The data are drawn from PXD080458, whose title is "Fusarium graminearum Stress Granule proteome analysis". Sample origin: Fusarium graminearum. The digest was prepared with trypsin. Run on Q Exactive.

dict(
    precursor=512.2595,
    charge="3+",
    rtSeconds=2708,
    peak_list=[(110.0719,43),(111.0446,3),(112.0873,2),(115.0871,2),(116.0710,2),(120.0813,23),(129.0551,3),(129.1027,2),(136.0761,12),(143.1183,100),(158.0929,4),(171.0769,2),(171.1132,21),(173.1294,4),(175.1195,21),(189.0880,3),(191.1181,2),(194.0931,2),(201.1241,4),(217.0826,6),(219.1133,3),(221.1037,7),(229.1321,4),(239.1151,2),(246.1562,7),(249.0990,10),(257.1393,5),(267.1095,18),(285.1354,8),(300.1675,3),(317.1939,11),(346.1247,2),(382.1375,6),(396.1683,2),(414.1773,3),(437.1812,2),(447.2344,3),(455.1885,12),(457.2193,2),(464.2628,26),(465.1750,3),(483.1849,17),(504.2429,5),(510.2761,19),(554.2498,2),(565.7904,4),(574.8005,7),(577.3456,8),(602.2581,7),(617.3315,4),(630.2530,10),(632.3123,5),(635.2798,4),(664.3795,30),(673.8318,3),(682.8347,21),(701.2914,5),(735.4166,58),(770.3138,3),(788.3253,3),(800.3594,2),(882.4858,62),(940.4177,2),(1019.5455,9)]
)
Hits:
#1 AVTDEHFASIFAAR 0.99
Mods: none; Mass error: -0.6 ppm; Matched intensity: 86%; Bond coverage: 12 of 13; Protein: Small ribosomal subunit protein mS38 (FUG_LOCUS541889, A0A2H3H9P0); Residues: 131-144; Measured neutral mass: 1533.757 Da; Order not shown by the fragments: A1-V2
Marked peaks: 143.1183: a2+, 882.4858: y8+, 735.4166: y7+, 110.0719: imm. H, 664.3795: y6+, 464.2628: y4+, 120.0813: imm. F, 682.8347: y12++, 175.1195: y1+, 171.1132: b2+, 510.2761: y9++, 267.1095: internal-EH, 483.1849: internal-TDEH, 317.1939: y3+, 249.0990: internal-EH-H2O, 1019.5455: y9+, 577.3456: y5+, 285.1354: internal-HF, 246.1562: y2+, 574.8005: y10++, 217.0826: internal-TD, 382.1375: internal-DEH, 257.1393: internal-HF-CO, 632.3123: y11++, 201.1241: internal-VT, 229.1321: y2-NH3+, 635.2798: b6-H2O+, 173.1294: internal-VT-CO, 565.7904: y10-H2O++, 158.0929: y1-NH3+, 414.1773: internal-EHF, 219.1133: internal-FA, 447.2344: y4-NH3+, 189.0880: internal-TD-CO, 300.1675: y3-NH3+, 673.8318: y12-H2O++, 940.4177: b9-H2O+, 239.1151: internal-EH-CO, 396.1683: internal-EHF-H2O, 112.0873: imm. R-NH3, 800.3594: b7+, 191.1181: internal-FA-CO, 346.1247: internal-TDE